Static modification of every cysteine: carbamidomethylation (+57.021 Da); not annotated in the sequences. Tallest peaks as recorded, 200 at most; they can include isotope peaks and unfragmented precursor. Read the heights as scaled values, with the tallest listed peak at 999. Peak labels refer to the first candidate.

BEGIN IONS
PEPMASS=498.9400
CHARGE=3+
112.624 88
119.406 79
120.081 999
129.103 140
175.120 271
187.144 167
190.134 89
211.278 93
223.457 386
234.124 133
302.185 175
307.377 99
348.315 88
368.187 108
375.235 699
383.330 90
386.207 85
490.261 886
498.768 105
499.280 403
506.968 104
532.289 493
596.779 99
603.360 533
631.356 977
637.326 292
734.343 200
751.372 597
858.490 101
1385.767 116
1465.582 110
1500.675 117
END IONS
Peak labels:
175.120	y1
375.235	y3
490.261	y4
637.326	y5
751.372	y6
532.289	b4
631.356	b5
858.490	b7
734.343	y6-NH3
603.360	a5
120.081	Imm-F
Candidate sequences:
1. LFRDVINFDSIR (confidence 0.99)
Protein match: Putative Ppx/GppA phosphatase (NVIE_020820, A0A060HLH3)
Location: 78-89
Precursor neutral mass: 1493.798 Da

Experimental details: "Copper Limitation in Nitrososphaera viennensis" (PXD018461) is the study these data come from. Biological source: Nitrososphaera viennensis EN76. Experimental condition: strain: EN76; material: cells; treatment: copper limitation (TETA chelator); time: 13 days; extract: TRIzol protein extract. The digesting enzyme was trypsin. Spectrometer: Q Exactive Plus. Fragment peaks have been charge-reduced to 1+ wherever their charge could be determined.